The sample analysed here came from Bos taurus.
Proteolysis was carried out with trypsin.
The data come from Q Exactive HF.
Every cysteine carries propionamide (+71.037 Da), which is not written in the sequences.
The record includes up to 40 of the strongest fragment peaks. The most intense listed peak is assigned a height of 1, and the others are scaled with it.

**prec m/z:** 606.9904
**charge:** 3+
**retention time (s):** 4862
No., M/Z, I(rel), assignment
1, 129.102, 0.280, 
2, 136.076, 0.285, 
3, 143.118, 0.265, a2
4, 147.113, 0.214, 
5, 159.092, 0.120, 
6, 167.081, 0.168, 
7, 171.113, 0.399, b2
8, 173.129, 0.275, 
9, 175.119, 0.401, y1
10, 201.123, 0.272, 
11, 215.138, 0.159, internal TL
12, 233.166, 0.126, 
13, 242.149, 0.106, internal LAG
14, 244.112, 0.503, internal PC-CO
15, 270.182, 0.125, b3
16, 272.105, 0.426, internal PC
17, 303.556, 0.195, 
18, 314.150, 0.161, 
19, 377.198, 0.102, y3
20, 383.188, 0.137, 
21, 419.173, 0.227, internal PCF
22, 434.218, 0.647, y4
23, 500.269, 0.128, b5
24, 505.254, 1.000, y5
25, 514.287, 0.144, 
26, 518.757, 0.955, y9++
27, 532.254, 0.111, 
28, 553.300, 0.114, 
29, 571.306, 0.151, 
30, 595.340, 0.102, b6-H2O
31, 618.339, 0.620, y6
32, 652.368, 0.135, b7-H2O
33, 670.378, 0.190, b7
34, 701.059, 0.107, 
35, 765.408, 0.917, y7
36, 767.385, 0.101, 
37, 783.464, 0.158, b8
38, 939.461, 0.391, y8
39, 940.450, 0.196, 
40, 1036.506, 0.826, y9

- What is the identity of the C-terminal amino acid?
  That is arginine (R).

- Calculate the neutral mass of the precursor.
  1817.949 Da, obtained as 3 × (m/z − 1.00728).

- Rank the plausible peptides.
  VAVETLGIPCFLAGMAR, 0.99

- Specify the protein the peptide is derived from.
  2-hydroxyacyl-CoA lyase 2 (ILVBL, A6QQT9), residues 306 to 322.

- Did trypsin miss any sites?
  Count: 0.

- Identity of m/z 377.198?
  m/z 377.198 = y3; the last 3 residues (MAR), charge 1+.

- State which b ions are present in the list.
  b2, b3, b5, b7 and b8.